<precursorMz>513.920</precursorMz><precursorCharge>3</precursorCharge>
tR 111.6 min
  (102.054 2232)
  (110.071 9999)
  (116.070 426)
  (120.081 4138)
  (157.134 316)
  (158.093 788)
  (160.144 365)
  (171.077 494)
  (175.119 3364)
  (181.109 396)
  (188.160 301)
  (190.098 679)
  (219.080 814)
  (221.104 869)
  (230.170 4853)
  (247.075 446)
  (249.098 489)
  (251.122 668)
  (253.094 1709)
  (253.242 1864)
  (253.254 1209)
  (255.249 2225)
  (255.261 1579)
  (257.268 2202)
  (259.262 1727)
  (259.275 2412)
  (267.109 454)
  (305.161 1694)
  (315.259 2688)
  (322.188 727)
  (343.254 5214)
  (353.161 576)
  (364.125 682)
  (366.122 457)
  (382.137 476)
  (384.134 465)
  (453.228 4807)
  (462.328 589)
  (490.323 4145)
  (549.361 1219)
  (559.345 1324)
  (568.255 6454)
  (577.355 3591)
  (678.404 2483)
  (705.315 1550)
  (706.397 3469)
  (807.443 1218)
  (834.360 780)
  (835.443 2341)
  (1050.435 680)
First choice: [+229.1629]-IFSEEHDMFR [firm, 99%]
Theoretical neutral mass: 1538.7391 Da | Matched intensity: 81% | Backbone bonds with an ion: 9 of 9 | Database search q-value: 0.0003 | Residues whose order the peaks leave open: none
Fragment matches:
  (102.054 2232) = imm E
  (110.071 9999) = imm H
  (116.070 426) = unassigned
  (120.081 4138) = imm F
  (157.134 316) = unassigned
  (158.093 788) = y1-17
  (160.144 365) = unassigned
  (171.077 494) = unassigned
  (175.119 3364) = y1
  (181.109 396) = unassigned
  (188.160 301) = unassigned
  (190.098 679) = unassigned
  (219.080 814) = internal-DM-28
  (221.104 869) = unassigned
  (230.170 4853) = intact tag
  (247.075 446) = internal-DM
  (249.098 489) = internal-EH-18
  (251.122 668) = unassigned
  (253.094 1709) = internal-HD
  (253.242 1864) = unassigned
  (253.254 1209) = unassigned
  (255.249 2225) = unassigned
  (255.261 1579) = unassigned
  (257.268 2202) = unassigned
  (259.262 1727) = unassigned
  (259.275 2412) = unassigned
  (267.109 454) = internal-EH
  (305.161 1694) = y2-17
  (315.259 2688) = a1
  (322.188 727) = y2
  (343.254 5214) = b1
  (353.161 576) = y5^2+
  (364.125 682) = internal-EHD-18
  (366.122 457) = unassigned
  (382.137 476) = internal-EHD
  (384.134 465) = internal-HDM
  (453.228 4807) = y3
  (462.328 589) = a2
  (490.323 4145) = b2
  (549.361 1219) = a3
  (559.345 1324) = b3-18
  (568.255 6454) = y4
  (577.355 3591) = b3
  (678.404 2483) = a4
  (705.315 1550) = y5
  (706.397 3469) = b4
  (807.443 1218) = a5
  (834.360 780) = y6
  (835.443 2341) = b5
  (1050.435 680) = y8

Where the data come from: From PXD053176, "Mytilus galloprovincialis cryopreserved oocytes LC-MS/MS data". Species of origin: Mytilus galloprovincialis. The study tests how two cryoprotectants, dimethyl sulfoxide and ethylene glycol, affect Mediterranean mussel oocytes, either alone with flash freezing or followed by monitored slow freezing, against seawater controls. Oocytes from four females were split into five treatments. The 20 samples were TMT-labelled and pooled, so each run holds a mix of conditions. The sample: material: oocytes; multiplexed conditions: seawater control, DMSO 1.5 M, ethylene glycol 1.5 M, each cryoprotectant with flash freezing or monitored slow freezing; fraction: 4. Digest: trypsin. Recorded on LTQ Orbitrap Elite.